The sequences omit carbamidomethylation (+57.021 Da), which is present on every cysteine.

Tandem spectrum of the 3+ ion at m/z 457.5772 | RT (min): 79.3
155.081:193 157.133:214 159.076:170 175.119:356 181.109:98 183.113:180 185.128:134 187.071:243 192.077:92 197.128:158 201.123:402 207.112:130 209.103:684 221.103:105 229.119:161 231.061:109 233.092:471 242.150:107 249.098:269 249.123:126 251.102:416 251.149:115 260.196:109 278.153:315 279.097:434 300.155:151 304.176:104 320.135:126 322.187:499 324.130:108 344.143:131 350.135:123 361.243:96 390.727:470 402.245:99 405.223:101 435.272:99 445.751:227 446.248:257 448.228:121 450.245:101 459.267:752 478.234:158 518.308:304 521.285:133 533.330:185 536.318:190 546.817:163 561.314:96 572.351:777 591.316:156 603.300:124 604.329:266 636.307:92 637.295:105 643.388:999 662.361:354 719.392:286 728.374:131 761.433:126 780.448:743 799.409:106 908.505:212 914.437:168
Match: YDALQHALGGVAR
Confidence in the match: 99%
Modifications: none | Chemical formula: C60H95N19O18 | Theoretical neutral mass: 1369.7102 Da | Bond coverage: 10 of 12 | Protein match: Putative glutamate--cysteine ligase 2 (SPO2209, Q5LRC0) | Position in protein: 121-133 | Precursor neutral mass: 1369.710 Da
Matched peaks:
  175.119 y1
  402.245 y4
  459.267 y5
  572.351 y6
  643.388 y7
  780.448 y8
  390.727 y8++
  908.505 y9
  546.817 y11++
  604.329 y12++
  279.097 b2
  350.135 b3
  251.102 a2
  242.150 internal ALG
  300.155 internal DAL
  450.245 internal ALQH
Another precursor seems to contribute: AHLLTIGETATIK, charge 3, m/z 456.60; its peaks: b2 209.103, y2 260.196, b3 322.187, y3 361.243, b4 435.272, y5 533.330, b5 536.318, y7 719.392

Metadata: Species listed for the study: Alteromonas macleodii and Ruegeria pomeroyi DSS-3. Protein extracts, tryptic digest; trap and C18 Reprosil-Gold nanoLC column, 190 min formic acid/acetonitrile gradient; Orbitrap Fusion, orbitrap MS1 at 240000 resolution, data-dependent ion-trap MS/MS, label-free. Recorded for this sample: strain: DSS-3; material: cells; medium: acetate. Cleavage enzyme: trypsin. Spectra were acquired on Orbitrap Fusion.